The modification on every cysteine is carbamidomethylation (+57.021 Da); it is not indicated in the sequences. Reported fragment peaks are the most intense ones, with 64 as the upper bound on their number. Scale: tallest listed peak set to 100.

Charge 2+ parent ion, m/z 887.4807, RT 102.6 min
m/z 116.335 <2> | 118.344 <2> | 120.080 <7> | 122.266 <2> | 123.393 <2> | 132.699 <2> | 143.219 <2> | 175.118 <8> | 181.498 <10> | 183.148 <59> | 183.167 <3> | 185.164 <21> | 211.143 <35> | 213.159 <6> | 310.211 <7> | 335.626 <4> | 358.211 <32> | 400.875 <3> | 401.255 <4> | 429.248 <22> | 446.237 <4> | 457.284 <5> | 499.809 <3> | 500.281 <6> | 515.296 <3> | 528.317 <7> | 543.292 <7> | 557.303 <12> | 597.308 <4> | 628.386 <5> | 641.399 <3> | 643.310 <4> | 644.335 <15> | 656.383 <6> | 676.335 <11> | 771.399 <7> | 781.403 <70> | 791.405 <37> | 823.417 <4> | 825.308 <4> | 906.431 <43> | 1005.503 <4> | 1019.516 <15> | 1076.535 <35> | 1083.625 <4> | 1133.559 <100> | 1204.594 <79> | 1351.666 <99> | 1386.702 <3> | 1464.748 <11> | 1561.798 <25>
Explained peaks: y1 +R = 175.12; y4 +PVE = 500.28; y5 +G = 557.30; y6 +S = 644.34; y7 +F = 791.41; y8 +D = 906.43; y9 +L = 1019.52; y10 +G = 1076.54; y11 +G = 1133.56; y12 +A = 1204.59; y13 +F = 1351.67; y13^2 = 676.34; y14 +I = 1464.75; y15 +P = 1561.80; y15^2 = 781.40; b2 +VI = 213.16; b3 +P = 310.21; b6 +IFA = 641.40; a2 = 185.16; internal-IP-28 = 183.15; internal-IP = 211.14; internal-PIF = 358.21; internal-PIFA = 429.25; internal-PIFAGG = 543.29; immonium F = 120.08
Best match: VIPIFAGGLDFSGPVER
Match confidence: 0.99
Also possible: n/a
Elemental formula: C83H128N20O23; Calculated monoisotopic mass: 1772.9461 Da; Precursor error: +0.4 ppm; Bond coverage: 13 of 16; Protein: magnesium chelatase (KIW84_062817, A0A9D4W9D3); Protein's organism: Pisum sativum

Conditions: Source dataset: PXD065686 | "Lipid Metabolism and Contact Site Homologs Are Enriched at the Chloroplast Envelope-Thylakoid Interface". The sample material stems from Lathyrus oleraceus. Sample details: material: chloroplast membrane fraction; extract: sucrose gradient membrane fraction, in-gel tryptic digest. The enzyme used for digestion was trypsin. The mass spectrometer used for acquisition was Orbitrap Eclipse.